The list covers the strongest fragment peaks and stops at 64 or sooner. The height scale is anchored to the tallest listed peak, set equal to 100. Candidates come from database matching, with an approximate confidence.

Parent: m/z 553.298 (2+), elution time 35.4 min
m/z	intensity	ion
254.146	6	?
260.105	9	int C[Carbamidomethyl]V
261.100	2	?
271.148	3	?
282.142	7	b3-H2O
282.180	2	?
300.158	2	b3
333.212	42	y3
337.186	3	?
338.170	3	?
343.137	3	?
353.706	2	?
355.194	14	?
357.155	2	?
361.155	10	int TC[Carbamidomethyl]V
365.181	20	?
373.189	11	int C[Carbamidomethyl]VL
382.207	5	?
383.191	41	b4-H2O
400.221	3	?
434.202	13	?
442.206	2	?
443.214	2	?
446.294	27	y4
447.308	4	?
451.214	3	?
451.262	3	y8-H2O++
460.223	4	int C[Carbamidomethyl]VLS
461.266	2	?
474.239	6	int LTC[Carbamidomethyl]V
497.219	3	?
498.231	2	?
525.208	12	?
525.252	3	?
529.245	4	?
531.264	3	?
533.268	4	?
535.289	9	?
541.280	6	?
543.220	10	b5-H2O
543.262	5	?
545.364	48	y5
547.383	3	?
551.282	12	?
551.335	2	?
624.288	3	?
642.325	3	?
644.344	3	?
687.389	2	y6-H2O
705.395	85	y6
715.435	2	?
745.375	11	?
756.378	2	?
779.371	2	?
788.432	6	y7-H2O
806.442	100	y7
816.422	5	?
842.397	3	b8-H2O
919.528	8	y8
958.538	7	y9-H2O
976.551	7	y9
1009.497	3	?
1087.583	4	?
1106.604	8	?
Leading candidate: EGLTC[Carbamidomethyl]VLSVK, very strong
Formula: C47H84N12O16S
Matched intensity: 67%
Bonds covered: 7 of 9
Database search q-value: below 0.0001
From protein: DNA gyrase subunit B (gyrB, B8GXQ0)
Position in protein: 334-343
Organism: Caulobacter vibrioides
Precursor neutral mass: 1104.581 Da

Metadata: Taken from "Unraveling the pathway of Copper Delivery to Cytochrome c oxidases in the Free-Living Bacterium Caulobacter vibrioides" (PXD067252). The origin of the sample is Caulobacter vibrioides NA1000. Recorded for this sample: strain: NA1000; material: whole cells. The proteins were cleaved with trypsin. Instrument for these spectra: timsTOF Pro.